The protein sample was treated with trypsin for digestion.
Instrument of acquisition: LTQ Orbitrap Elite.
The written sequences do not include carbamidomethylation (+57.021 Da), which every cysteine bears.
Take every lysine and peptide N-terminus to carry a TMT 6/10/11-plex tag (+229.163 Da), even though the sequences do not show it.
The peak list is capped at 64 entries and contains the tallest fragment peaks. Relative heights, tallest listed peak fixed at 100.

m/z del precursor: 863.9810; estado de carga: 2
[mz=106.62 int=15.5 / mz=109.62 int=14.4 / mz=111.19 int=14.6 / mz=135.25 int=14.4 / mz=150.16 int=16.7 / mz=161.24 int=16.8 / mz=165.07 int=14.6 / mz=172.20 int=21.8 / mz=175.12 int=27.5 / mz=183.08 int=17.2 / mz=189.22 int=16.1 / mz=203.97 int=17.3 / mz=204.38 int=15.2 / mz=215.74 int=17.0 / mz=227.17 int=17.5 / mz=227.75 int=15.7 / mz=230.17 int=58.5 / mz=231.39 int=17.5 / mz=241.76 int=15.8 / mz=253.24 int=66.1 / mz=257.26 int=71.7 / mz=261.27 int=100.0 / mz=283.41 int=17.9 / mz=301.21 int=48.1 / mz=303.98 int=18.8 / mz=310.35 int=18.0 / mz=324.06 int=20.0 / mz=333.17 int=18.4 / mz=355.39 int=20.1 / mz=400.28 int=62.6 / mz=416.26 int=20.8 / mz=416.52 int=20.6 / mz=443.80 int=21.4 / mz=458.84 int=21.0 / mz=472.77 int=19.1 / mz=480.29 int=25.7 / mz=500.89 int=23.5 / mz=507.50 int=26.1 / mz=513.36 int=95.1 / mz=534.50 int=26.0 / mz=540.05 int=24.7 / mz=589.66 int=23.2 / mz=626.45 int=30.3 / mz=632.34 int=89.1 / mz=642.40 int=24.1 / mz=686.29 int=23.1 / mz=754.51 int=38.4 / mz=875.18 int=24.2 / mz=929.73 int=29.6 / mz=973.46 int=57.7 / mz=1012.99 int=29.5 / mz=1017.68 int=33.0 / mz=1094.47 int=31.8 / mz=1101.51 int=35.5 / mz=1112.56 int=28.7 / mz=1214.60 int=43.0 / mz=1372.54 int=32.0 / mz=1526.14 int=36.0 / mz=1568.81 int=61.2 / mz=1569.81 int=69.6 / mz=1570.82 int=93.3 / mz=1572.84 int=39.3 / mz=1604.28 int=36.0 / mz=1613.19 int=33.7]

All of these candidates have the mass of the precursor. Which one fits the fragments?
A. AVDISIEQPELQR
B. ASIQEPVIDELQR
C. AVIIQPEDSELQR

Option C, AVIIQPEDSELQR.

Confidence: 0.99
Explained peaks:
ion	m/z
y(1)	175.12
tag ion	230.17
b(1)	301.21
b(2)	400.28
y(3)	416.26
b(3)	513.36
b(4)	626.45
y(5)	632.34
b(5)	754.51
y(8)	973.46
y(9)	1101.51
y(10)	1214.60